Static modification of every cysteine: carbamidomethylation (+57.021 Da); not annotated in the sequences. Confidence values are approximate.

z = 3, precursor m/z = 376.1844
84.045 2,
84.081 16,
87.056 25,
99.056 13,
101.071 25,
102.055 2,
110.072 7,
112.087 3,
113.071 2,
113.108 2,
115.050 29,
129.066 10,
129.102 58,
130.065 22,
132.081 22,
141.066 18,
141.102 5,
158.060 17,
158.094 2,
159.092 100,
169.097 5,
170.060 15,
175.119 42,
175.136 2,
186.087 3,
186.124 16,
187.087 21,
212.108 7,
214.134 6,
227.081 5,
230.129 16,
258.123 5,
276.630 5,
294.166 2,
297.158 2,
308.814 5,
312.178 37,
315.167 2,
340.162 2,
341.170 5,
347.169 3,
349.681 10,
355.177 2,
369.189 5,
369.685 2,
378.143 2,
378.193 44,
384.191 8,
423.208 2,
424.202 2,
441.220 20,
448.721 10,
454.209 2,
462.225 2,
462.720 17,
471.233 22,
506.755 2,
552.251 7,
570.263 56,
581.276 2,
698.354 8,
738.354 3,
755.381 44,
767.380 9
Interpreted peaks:
m/z 159.092: W immonium
m/z 570.263: y(4)+
m/z 378.193: y(6)++
m/z 755.381: y(6)+
m/z 175.119: y(1)+
m/z 312.178: y(2)+
m/z 115.050: b(2)+
m/z 101.071: int(GA-CO)
m/z 87.056: a(2)+
m/z 471.233: y(7)++
m/z 441.220: y(3)+
m/z 462.720: y(7)-NH3++
m/z 84.081: K-NH3 immonium
m/z 186.124: int(GK)
m/z 230.129: int(AW-CO)
m/z 349.681: y(5)++
m/z 129.066: int(GA)
m/z 698.354: y(5)+
m/z 110.072: H immonium
m/z 552.251: y(4)-H2O+
m/z 212.108: y(3)-H2O++
m/z 341.170: y(5)-NH3++
m/z 276.630: y(4)-H2O++
m/z 369.189: y(6)-H2O++
m/z 258.123: int(AW)
m/z 738.354: y(6)-NH3+
m/z 186.087: b(3)+
m/z 112.087: R-NH3 immonium
m/z 369.685: y(6)-NH3++
m/z 297.158: int(GKE-H2O)
m/z 423.208: y(3)-H2O+
m/z 102.055: E immonium
m/z 506.755: y(8)++
m/z 158.094: a(3)+
m/z 315.167: int(GKE)
m/z 294.166: y(2)-H2O+
m/z 84.045: E-H2O immonium
m/z 462.225: y(7)-H2O++
Assignment: GGAWGKEEHR (0.99)
Modifications: none | Formula: C48H71N17O15 | Calculated mass: 1125.5316 Da | Error: -0.2 ppm | From protein: Galectin (DPMN_087444, A0A9D4KST6) | Species: Dreissena polymorpha

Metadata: Species of origin: Dreissena polymorpha. Proteolytic enzyme: trypsin. Acquired on Q Exactive.